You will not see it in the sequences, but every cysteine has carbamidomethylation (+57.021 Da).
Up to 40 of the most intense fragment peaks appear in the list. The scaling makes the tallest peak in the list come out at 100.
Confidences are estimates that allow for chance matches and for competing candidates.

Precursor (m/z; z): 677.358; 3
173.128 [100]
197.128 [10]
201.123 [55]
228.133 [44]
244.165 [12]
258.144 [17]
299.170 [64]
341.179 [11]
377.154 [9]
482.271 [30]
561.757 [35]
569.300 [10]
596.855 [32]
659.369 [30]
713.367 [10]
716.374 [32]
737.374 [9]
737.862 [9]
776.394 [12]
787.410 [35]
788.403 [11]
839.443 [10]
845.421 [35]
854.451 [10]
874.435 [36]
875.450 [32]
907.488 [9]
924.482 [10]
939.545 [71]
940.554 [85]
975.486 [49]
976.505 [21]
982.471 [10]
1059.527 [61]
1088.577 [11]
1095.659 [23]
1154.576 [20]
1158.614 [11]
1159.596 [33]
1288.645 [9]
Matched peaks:
mz,ion
482.271,y4
569.300,y5
716.374,y6
787.410,y7
874.435,y8
975.486,y9
1088.577,y10
1159.596,y11
1288.645,y12
737.374,y14^2
201.123,b2
341.179,b4-H2O
924.482,b10-H2O
173.128,a2
258.144,int(TGV)
Putative peptide: SLTGVVNAQ(+0.98)ALTSAFSPHTK (confidence 0.65) / SLTGVVN(+0.98)AQALTSAFSPHTK (confidence 0.30)
Too few site-determining ions to place the modification firmly.
Protein match: D-3-phosphoglycerate dehydrogenase (PHGDH, O43175) | Protein's organism: Homo sapiens | Precursor neutral mass: 2029.052 Da

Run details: The sample was taken from Homo sapiens. Conditions of this sample: strain: NB4; material: cells; medium: RPMI-1640; method: label-free nanoLC-MS/MS, Q Exactive, Top10 HCD. Enzymatic digestion was performed using trypsin. The method of fragmentation was HCD.